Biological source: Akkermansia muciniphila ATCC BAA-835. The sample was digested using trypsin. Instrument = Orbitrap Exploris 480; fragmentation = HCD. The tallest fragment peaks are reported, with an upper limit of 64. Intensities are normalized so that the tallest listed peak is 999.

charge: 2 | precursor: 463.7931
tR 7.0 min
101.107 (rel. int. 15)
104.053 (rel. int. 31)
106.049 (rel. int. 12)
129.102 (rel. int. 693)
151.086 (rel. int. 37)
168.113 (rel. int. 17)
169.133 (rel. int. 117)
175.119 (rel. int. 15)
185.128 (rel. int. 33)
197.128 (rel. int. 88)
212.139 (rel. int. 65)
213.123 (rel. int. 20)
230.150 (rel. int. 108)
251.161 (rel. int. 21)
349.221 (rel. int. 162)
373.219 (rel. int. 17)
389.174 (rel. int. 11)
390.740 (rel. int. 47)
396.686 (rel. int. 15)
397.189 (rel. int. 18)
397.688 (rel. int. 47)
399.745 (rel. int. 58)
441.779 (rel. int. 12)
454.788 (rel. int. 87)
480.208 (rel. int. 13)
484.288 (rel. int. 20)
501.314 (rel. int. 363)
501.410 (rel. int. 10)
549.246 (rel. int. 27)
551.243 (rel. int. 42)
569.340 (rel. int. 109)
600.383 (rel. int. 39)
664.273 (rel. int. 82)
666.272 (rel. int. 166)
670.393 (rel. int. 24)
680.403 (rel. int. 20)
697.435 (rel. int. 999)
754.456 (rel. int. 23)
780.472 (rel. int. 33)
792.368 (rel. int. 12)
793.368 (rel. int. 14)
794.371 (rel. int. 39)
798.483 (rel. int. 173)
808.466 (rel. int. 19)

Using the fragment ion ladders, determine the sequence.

A precursor at m/z 463.7931 with charge 2+ means a neutral mass of 925.572 Da.

y series read C-terminus first; origin at water plus a proton (19.018):
y 501.314: +482.296 = an unread stretch
y 600.383: +99.069 = V
y 697.435: +97.052 = P
y 798.483: +101.048 = T
Gap from the last y ion to MH+: 128.10 = K

b ladder as read from the N-terminus, with a proton (1.007) as the base:
b2 230.150: +229.143 = a gap (could be K + T, in either order)
b 780.472: +550.322 = an unread stretch
Between the last b ion and the whole peptide (MH+ - H2O): 128.10 = K

Joining the ladders at b 780.472 and y 501.314: 354.20 = an unread stretch

Partial sequence: KTPV[gap 354.20]K.

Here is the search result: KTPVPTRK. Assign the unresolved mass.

354.20 = PTR (calculated 354.202)
Whole peptide: calculated 925.571 Da, measured 925.572.

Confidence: 99%
Assignments: 101.107 [a1], 129.102 [y1-H2O], 169.133 [PV-CO internal], 197.128 [PV internal], 212.139 [b2-H2O], 213.123 [b2-NH3], 230.150 [b2], 251.161 [y4++], 349.221 [y6++], 390.740 [b7++], 399.745 [y7++], 454.788 [precursor-H2O++], 484.288 [y4-NH3], 501.314 [y4], 600.383 [y5], 680.403 [y6-NH3], 697.435 [y6], 780.472 [b7], 798.483 [y7]